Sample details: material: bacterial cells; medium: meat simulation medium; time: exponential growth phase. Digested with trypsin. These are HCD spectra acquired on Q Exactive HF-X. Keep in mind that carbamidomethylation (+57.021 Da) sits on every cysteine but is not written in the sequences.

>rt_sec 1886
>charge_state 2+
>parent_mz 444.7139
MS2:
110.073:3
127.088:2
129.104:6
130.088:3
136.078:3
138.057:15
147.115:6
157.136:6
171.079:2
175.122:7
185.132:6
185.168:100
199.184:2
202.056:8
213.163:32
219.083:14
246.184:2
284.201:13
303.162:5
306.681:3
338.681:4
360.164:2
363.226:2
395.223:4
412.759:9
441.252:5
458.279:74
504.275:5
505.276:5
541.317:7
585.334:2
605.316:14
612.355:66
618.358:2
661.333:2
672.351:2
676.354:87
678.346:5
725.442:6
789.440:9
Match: TDYQSFK (low)
Peak labels:
147.115 → y1
130.088 → y1-NH3
136.078 → immonium Y